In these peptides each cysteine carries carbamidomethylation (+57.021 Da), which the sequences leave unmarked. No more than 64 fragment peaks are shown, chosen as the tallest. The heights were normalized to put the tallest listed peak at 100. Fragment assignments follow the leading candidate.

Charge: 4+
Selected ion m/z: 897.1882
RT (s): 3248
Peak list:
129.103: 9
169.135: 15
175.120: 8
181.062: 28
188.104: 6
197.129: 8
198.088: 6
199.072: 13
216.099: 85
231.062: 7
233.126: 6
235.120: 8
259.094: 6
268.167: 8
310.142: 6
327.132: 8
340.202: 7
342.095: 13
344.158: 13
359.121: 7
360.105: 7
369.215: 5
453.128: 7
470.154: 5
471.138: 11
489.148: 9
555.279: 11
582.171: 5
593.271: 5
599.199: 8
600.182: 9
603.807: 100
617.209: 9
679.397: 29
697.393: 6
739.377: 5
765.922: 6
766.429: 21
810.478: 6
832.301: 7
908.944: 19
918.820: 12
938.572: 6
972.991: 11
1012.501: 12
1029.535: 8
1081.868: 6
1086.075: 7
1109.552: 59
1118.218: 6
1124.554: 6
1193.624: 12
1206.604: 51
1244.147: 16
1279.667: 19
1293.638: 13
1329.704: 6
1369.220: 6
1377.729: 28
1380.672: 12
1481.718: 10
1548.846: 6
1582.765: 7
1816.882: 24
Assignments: 175.120 y1+; 679.397 y5+; 340.202 y5++; 766.429 y6+; 1012.501 y8+; 1109.552 y9+; 555.279 y9++; 1206.604 y10+; 603.807 y10++; 1293.638 y11+; 1380.672 y12+; 1481.718 y13+; 1582.765 y14+; 1816.882 y16+; 908.944 y16++; 972.991 y17++; 1029.535 y18++; 1086.075 y19++; 1193.624 y21++; 1244.147 y22++; 1279.667 y23++; 1377.729 y25++; 918.820 y25+++; 216.099 b2+; 344.158 b3+; 1369.220 y25-NH3++; 198.088 b2-H2O+; 199.072 b2-NH3+; 327.132 b3-NH3+; 188.104 a2+; 169.135 int. PV-CO; 197.129 int. PV; 235.120 int. PH; 259.094 int. EE; 268.167 int. PVA; 310.142 int. PPD; 359.121 int. NDE; 369.215 int. PVAT
Call: SQQNDEEPVATSQLLKPHTTSSPPDMSPFFLR as its M+1 isotope [60%]; SQQN(+0.98)DEEPVATSQLLKPHTTSSPPDMSPFFLR [25%]
Measured neutral mass: 3584.724 Da (M+1 peak)

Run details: Protein digestion was performed with trypsin. Measured on Orbitrap Exploris 480 (HCD).